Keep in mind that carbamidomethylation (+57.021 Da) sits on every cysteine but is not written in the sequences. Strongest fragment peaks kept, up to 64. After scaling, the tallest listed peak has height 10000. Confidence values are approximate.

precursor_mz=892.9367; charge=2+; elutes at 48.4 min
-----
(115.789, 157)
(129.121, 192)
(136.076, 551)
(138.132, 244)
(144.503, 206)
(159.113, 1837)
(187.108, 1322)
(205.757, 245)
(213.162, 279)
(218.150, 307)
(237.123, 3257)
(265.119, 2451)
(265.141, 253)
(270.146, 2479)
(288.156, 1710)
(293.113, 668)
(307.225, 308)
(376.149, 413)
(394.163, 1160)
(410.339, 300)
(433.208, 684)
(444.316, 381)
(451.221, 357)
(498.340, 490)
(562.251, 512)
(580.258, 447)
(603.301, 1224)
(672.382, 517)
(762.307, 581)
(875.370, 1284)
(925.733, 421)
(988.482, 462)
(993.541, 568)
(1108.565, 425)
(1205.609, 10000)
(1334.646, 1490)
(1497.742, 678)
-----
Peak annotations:
218.150	y2
444.316	y4
993.541	y9
1108.565	y10
1205.609	y11
603.301	y11²⁺
1334.646	y12
187.108	b2
288.156	b3
451.221	b4
580.258	b5
270.146	b3-H2O
433.208	b4-H2O
562.251	b5-H2O
159.113	a2
237.123	internal-TY-CO
265.119	internal-TY
293.113	internal-YE
376.149	internal-TYE-H2O
394.163	internal-TYE
136.076	imm Y
Leading candidate: SVTYEPDFN[+0.9840]SAELLAK
Reliability: 99%
Other possibilities: -
Chemical formula: C80H121N17O29
Calculated monoisotopic mass: 1783.8516 Da
Matched intensity: 83%
Cleavages seen: 8 of 15
Protein match: Protein associated with UVRAG as autophagy enhancer (RUBCNL, Q9H714)
Residues: 329-344
Taxon: Homo sapiens

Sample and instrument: In terms of species, the sample is from Homo sapiens. Digested with trypsin. Ion dissociation was performed by HCD.